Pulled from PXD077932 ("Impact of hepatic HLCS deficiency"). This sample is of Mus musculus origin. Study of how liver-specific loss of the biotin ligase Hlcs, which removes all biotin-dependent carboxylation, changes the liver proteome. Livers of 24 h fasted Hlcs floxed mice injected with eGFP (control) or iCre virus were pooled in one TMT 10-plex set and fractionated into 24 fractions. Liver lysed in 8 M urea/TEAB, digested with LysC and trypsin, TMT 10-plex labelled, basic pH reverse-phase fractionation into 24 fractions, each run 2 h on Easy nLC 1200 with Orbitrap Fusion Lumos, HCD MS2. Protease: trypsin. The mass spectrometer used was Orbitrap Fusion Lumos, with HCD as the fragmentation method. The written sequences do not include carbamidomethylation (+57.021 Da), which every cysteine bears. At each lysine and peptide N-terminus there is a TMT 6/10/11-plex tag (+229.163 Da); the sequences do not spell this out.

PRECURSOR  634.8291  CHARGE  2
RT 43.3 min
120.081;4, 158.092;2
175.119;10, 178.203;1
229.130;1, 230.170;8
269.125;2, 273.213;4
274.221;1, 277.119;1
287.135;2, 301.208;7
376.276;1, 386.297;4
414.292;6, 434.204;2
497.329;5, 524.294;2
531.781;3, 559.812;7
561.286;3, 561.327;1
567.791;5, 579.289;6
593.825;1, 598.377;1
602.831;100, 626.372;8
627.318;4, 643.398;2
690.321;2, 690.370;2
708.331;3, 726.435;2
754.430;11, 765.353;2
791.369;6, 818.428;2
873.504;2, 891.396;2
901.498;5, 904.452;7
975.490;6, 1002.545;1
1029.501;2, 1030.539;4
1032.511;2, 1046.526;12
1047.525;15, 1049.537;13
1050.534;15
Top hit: ALM[Oxidation]EQFER (confident)
Formula: C52[13C]4H90N13[15N]O17S | Theoretical neutral mass: 1267.6434 Da | Share of listed intensity explained: 66% | Backbone bonds with an ion: 6 of 7 | Measured neutral mass: 1267.644 Da
Assigned peaks:
120.081;4 "Imm-F", 158.092;2 "y1-NH3"
175.119;10 "y1", 178.203;1 "?"
229.130;1 "?", 230.170;8 "intact tag"
269.125;2 "?", 273.213;4 "a1"
274.221;1 "?", 277.119;1 "?"
287.135;2 "y2-NH3", 301.208;7 "b1"
376.276;1 "?", 386.297;4 "a2"
414.292;6 "b2", 434.204;2 "y3-NH3"
497.329;5 "b3-CH4SO", 524.294;2 "?"
531.781;3 "?", 559.812;7 "?"
561.286;3 "?", 561.327;1 "b3"
567.791;5 "?", 579.289;6 "y4"
593.825;1 "?", 598.377;1 "?"
602.831;100 "parent-CH4SO^2", 626.372;8 "b4-CH4SO"
627.318;4 "?", 643.398;2 "?"
690.321;2 "y5-H2O", 690.370;2 "b4"
708.331;3 "y5", 726.435;2 "?"
754.430;11 "b5-CH4SO", 765.353;2 "?"
791.369;6 "y6-CH4SO", 818.428;2 "b5"
873.504;2 "?", 891.396;2 "?"
901.498;5 "b6-CH4SO", 904.452;7 "y7-CH4SO"
975.490;6 "?", 1002.545;1 "?"
1029.501;2 "?", 1030.539;4 "b7-CH4SO"
1032.511;2 "?", 1046.526;12 "?"
1047.525;15 "?", 1049.537;13 "?"
1050.534;15 "?"